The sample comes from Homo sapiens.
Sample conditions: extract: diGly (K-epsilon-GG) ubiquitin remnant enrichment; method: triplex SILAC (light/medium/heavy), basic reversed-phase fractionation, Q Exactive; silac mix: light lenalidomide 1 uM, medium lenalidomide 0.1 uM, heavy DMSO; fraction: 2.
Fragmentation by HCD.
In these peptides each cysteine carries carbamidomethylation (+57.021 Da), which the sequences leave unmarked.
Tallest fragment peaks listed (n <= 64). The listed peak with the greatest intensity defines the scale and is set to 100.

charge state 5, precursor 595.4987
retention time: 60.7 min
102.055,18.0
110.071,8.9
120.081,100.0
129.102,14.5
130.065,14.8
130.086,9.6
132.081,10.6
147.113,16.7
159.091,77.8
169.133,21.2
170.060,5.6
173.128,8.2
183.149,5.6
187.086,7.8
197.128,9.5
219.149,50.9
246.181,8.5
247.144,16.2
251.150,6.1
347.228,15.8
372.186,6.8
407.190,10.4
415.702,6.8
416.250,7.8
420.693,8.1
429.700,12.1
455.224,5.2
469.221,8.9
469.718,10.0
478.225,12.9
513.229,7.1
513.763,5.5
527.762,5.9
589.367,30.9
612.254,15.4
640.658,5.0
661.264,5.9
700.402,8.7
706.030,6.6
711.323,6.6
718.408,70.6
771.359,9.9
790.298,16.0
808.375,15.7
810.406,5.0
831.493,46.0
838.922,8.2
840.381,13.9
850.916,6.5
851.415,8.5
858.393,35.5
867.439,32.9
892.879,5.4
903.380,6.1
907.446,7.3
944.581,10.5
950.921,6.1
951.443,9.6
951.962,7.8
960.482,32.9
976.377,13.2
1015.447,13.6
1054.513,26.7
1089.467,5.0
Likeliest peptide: FVIHCNSPVWGADKCEELLEKTVKN
Est. probability: 0.99
Modified residues: only the fixed ones; Formula: C131H205N35O40S2; Calculated monoisotopic mass: 2972.4524 Da; Error: +1.6 ppm; Intensity explained: 71%; Species: Homo sapiens; Observed mass: 2972.457 Da; Order taken from the database: F1-V2, I3-N6, A12-E16, K21-N25
What each peak is:
102.055 → Imm-E
110.071 → Imm-H
120.081 → Imm-F
159.091 → Imm-W
197.128 → y5^3+
219.149 → a2
247.144 → b2
251.150 → internal-IH
372.186 → internal-GADK
416.250 → y7^2+
420.693 → b7-18^2+
429.700 → b7^2+
469.221 → b8-18^2+
469.718 → b8-17^2+
478.225 → b8^2+
527.762 → b9^2+
589.367 → y5
640.658 → y16^3+
700.402 → y6-18
706.030 → y18^3+
718.408 → y6
771.359 → b6
831.493 → y7
838.922 → y14^2+
840.381 → b7-18
858.393 → b7
867.439 → y15^2+
944.581 → y8
950.921 → b16^2+
951.962 → y16-17^2+
960.482 → y16^2+
1015.447 → b17^2+
1054.513 → b9